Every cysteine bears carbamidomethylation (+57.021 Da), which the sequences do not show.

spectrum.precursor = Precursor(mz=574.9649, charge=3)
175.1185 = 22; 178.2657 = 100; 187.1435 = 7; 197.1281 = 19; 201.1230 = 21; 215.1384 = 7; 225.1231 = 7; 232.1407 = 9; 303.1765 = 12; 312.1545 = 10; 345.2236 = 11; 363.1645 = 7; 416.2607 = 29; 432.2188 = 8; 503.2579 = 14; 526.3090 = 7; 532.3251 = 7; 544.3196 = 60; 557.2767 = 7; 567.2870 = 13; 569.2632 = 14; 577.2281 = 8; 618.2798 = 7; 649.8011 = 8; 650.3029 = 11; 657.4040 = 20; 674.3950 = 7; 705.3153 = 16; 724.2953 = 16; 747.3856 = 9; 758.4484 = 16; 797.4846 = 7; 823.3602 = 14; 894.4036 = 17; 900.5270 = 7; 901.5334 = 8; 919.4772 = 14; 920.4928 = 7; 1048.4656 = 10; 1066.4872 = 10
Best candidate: SMDKDFVAATIQAIGR (confidence 99%)
Monoisotopic mass: 1721.8771 Da; Precursor mass error: -2.4 ppm; Matched intensity: 47%; Bonds covered: 11 of 15; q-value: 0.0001; Protein: AP-3 complex subunit beta (AP3B2, A0A2I3LMT2); Location: 462-477
Peak annotations: 175.12 [y1+]; 187.14 [int TI-CO]; 197.13 [int TI-H2O]; 215.14 [int TI]; 232.14 [y2+]; 345.22 [y3+]; 416.26 [y4+]; 544.32 [y5+]; 577.23 [b5+]; 657.40 [y6+]; 724.30 [b6+]; 758.45 [y7+]; 823.36 [b7+]; 894.40 [b8+]; 900.53 [y9+]; 1048.47 [b10-H2O+]; 1066.49 [b10+]

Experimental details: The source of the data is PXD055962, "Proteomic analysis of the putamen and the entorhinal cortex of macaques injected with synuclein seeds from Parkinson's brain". Sample details: organism: Papio (baboon). Enzyme used for proteolysis: trypsin. Instrument and fragmentation method: Orbitrap Fusion Lumos, HCD.